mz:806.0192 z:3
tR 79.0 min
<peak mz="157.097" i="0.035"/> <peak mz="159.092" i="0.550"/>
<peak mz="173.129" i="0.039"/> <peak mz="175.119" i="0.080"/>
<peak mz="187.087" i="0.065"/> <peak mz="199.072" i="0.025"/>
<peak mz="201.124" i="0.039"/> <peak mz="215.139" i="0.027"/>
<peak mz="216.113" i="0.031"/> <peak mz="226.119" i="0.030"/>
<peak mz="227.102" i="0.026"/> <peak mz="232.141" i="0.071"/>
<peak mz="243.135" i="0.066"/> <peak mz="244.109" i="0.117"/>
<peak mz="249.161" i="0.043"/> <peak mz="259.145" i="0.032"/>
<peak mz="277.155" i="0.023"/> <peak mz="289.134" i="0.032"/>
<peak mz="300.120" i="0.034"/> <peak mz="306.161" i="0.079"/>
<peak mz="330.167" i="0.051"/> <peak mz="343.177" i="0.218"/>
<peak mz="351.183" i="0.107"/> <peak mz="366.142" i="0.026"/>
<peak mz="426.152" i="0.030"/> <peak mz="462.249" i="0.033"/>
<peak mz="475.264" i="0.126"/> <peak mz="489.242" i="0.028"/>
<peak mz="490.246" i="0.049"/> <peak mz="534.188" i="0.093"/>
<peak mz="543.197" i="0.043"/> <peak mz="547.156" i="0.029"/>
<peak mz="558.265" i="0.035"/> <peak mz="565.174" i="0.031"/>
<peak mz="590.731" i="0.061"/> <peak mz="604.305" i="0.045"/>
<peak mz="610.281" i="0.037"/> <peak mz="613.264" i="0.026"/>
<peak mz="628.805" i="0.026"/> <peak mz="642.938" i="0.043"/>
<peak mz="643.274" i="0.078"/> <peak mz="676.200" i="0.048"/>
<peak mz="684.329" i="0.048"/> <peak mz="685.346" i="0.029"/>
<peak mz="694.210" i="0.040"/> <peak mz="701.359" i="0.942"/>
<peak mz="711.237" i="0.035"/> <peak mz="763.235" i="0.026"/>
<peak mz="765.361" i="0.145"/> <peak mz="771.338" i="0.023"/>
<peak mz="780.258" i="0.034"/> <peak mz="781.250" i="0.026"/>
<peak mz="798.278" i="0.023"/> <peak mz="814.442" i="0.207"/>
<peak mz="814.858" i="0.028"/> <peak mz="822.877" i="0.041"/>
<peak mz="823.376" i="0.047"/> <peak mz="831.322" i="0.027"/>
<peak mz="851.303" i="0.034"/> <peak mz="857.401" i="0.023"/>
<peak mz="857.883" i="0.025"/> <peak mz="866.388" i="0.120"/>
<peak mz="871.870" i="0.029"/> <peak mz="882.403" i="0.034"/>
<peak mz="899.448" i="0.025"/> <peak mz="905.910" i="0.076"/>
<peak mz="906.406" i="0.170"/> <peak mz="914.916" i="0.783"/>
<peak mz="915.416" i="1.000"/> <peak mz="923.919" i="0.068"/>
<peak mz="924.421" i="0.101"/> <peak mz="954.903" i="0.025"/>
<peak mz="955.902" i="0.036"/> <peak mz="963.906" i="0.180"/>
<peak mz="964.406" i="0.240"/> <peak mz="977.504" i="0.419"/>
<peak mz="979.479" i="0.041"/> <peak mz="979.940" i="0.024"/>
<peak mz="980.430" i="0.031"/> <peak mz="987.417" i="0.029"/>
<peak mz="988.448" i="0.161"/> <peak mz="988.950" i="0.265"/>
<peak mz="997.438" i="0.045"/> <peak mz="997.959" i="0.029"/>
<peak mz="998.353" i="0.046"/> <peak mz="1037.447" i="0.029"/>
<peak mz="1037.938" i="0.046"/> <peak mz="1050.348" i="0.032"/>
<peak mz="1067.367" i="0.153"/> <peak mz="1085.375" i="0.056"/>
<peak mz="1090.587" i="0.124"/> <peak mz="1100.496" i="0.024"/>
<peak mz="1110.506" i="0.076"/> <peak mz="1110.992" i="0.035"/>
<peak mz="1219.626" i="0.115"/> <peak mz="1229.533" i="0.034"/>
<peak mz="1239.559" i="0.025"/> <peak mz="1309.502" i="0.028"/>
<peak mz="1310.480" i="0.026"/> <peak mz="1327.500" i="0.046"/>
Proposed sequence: VGWFPSDC(cam)LEEVANRS(ph)QEGR
How sure: firm, 99%
PTMs: carbamidomethylation on C8 and phosphorylation on S16; Elemental formula: C99H151N30O37PS; Calculated monoisotopic mass: 2415.0315 Da; Mass error: +1.8 ppm; Matched intensity: 49%; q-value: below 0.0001; Protein match: SH3 and multiple ankyrin repeat domains protein 1 (Shank1, D3YZU1); Observed mass: 2415.036 Da; Residues the ladder does not order: V1-G2, P5-S6, D7-S16, Q17-E18
Matched peaks:
| m/z | ion |
|---|---|
| 175.12 | y1 |
| 232.14 | y2 |
| 489.24 | y4 |
| 871.87 | y14^2 |
| 963.91 | y16^2 |
| 1037.45 | y17^2 |
| 157.10 | b2 |
| 343.18 | b3 |
| 490.25 | b4 |
| 964.41 | b16^2 |
| 558.27 | y5-H3PO4 |
| 899.45 | y8-H3PO4 |
| 628.81 | y11-H3PO4^2 |
| 685.35 | y12-H3PO4^2 |
| 765.36 | y13-H3PO4^2 |
| 822.88 | y14-H3PO4^2 |
| 866.39 | y15-H3PO4^2 |
| 914.92 | y16-H3PO4^2 |
| 954.90 | y16-H2O^2 |
| 988.45 | y17-H3PO4^2 |
| 915.42 | b16-H3PO4^2 |
| 955.90 | b16-NH3^2 |
| 462.25 | a4 |
| 215.14 | int. LE-CO |
| 216.11 | int. GW-CO |
| 243.14 | int. LE |
| 244.11 | int. GW |
| 300.12 | int. PSD |
| 159.09 | imm W |
| 823.38 | y14-H3PO4^2+i |
| 988.95 | y17-H3PO4^2+i |

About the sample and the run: This one is from Mus musculus. Conditions of this sample: strain: C57; material: sensorimotor cortex homogenate; treatment: alpha-synuclein preformed fibrils; time: 3 months post-injection; extract: phosphopeptide enrichment (PolyMAC). Proteins were proteolysed with trypsin. Acquisition details: instrument Orbitrap Fusion Lumos, fragmentation HCD.